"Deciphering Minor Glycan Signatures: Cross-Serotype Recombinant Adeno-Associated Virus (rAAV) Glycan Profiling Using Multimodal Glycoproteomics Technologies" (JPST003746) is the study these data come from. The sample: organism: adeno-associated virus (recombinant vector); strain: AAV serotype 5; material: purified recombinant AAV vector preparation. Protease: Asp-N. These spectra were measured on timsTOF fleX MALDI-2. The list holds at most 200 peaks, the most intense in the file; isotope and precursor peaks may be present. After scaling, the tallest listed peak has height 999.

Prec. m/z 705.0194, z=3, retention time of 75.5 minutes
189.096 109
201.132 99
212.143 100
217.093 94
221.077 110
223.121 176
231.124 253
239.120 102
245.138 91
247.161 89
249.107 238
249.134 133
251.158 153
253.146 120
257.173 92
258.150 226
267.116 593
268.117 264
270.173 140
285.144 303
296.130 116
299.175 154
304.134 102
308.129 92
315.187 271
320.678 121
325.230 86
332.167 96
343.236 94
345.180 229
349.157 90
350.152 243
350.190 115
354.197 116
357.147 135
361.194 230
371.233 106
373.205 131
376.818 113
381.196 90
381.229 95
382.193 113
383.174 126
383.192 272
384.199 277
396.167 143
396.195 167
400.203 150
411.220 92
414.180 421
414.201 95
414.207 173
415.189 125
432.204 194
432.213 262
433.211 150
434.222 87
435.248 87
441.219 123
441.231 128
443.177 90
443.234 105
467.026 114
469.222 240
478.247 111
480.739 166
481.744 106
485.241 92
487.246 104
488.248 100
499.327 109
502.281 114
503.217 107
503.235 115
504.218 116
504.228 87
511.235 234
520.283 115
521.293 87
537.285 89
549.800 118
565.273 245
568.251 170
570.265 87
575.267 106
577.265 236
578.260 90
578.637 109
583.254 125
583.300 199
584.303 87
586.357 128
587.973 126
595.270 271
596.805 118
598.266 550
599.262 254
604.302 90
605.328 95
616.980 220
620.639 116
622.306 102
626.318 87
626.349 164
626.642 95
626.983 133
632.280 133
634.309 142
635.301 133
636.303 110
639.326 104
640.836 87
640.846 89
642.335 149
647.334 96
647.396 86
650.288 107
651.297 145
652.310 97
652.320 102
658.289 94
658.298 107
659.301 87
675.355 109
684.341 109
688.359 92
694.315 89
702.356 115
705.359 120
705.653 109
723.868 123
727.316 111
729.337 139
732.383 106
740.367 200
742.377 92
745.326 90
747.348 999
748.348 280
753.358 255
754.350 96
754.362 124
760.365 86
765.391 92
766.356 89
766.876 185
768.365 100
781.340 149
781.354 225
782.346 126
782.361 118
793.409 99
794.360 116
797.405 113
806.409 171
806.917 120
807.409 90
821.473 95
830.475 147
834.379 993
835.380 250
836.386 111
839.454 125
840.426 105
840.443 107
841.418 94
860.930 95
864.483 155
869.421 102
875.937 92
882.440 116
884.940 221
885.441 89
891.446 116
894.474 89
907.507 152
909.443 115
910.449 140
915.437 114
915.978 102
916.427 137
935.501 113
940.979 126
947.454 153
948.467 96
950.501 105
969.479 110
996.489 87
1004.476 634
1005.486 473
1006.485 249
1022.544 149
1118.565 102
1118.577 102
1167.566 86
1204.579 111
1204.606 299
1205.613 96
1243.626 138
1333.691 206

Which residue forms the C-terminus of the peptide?
Alanine [A].

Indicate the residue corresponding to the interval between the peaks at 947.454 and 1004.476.
Observed 57.022, residue mass 57.021, matched to glycine (G).

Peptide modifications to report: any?
No, none to report.

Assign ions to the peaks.
345.18 = b3, 396.17 = internal FHE-H2O, 414.18 = internal FHE, 414.21 = b4-H2O, 415.19 = b4-NH3, 432.21 = b4, 469.22 = internal SPFH, 478.25 = internal YWK, 503.24 = y4, 511.24 = internal PFHE, 577.27 = b5-H2O, 595.27 = b5, 632.28 = y5-H2O, 650.29 = y5, 658.30 = internal PFHEF, 659.30 = internal PFHEF isotope, 675.36 = b12-NH3 2+, 723.87 = b13-NH3 2+, 729.34 = y6-H2O, 732.38 = b13 2+, 747.35 = y6, 748.35 = y6 isotope, 753.36 = a6, 754.36 = a6 isotope, 781.35 = b6, 782.36 = b6 isotope, 797.41 = b14-NH3 2+, 834.38 = y7, 835.38 = y7 isotope, 836.39 = y7 2nd isotope, 841.42 = y14 2+, 875.94 = y15-H2O 2+, 884.94 = y15 2+, 885.44 = y15 2+ isotope, 891.45 = b7-H2O, 909.44 = b7, 947.45 = y8, 996.49 = b8, 1004.48 = y9, 1005.49 = y9 isotope, 1006.49 = y9 2nd isotope, 1204.61 = y11, 1205.61 = y11 isotope

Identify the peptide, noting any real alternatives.
DTKSYWKSLGISPFHEFA 99%

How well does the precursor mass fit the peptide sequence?
The expected m/z is 705.0178, making the error +2.2 ppm.

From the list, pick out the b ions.
b3, b4, b5, b6, b7, b8 and b13.

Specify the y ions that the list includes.
y4, y5, y6, y7, y8, y9, y11, y14 and y15.

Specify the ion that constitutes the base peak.
The annotation at m/z 747.348 is y6, which stands for the last 6 residues (PFHEFA), charge 1+.